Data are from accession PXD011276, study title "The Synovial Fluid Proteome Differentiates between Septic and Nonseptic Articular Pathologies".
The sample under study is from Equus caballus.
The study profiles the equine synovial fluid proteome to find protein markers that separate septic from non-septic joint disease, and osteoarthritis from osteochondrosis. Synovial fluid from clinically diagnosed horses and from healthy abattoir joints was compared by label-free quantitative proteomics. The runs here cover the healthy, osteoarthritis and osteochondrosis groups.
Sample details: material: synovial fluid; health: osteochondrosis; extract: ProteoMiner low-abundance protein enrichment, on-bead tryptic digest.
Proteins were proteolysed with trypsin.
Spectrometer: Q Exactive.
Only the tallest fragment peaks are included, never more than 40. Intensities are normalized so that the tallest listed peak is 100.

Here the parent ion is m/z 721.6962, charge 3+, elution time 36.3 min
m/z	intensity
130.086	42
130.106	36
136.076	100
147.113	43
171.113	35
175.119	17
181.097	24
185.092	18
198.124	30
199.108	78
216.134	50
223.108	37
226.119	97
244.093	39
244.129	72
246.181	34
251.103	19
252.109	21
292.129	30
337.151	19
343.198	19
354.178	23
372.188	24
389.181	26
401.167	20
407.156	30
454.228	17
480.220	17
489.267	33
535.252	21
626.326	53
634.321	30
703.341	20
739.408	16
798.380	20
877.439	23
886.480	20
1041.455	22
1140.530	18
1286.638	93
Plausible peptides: {"[Carbamidomethyl]-VSYQDKVPSTDFLHNEVK": "75%"}
Neutral mass: 2162.067 Da
Peak annotations:
130.086,y_1-NH3
136.076,Imm-Y
147.113,y_1
185.092,internal-PS
216.134,a_2
223.108,internal-SY-CO
226.119,b_2-H2O
244.093,internal-QD
244.129,b_2
246.181,y_2
251.103,internal-SY
252.109,internal-HN
292.129,internal-YQ
343.198,internal-DKV
372.188,internal-QDK
389.181,b_3-H2O
401.167,internal-PSTD
407.156,internal-YQD
480.220,internal-HNEV
489.267,y_4
535.252,b_4
626.326,y_5
739.408,y_6
877.439,b_7
886.480,y_7
1286.638,y_11